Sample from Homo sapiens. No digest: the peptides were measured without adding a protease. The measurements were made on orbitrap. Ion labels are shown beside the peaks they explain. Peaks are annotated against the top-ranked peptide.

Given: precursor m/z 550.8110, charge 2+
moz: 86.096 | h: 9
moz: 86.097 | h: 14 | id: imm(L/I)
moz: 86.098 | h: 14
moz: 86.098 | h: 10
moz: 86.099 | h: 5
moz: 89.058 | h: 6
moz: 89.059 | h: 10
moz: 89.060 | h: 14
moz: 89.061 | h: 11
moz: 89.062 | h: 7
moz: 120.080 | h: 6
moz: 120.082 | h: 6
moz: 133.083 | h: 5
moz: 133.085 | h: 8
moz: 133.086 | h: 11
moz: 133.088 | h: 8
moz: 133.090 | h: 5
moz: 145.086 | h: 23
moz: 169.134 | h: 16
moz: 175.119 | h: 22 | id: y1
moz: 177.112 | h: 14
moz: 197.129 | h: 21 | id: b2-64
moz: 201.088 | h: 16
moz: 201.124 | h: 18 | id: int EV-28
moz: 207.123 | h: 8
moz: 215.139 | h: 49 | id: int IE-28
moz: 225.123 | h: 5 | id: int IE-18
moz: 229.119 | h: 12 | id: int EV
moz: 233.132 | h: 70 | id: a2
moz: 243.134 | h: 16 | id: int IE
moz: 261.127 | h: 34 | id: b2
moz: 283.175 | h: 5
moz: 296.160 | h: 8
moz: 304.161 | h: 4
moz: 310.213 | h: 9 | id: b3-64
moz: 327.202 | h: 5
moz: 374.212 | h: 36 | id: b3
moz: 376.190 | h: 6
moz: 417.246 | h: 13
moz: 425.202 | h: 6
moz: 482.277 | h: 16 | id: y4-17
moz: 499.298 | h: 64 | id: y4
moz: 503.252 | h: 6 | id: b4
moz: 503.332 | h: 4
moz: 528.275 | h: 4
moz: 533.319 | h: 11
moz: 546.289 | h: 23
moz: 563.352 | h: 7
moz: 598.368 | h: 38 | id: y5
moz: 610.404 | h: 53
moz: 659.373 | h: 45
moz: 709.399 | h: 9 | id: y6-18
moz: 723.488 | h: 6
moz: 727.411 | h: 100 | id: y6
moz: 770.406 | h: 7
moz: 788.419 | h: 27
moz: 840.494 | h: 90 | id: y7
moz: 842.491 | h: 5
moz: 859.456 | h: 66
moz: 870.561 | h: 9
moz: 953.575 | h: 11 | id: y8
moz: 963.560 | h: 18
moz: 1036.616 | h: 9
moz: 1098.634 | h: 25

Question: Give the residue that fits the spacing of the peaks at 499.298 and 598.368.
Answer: The separation is 99.070, consistent with valine (V) at residue mass 99.068.

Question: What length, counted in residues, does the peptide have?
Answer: Its length is 9 residues.

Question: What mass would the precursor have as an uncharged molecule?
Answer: Multiplying (m/z − 1.00728) by 2 gives a neutral mass of 1099.607 Da.

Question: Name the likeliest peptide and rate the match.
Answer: M[Oxidation]LIEVPVQR
Confidence: firm
Next best: nothing close

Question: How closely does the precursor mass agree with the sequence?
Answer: The calculated m/z equals 550.8103; accordingly, the error equals +1.3 ppm.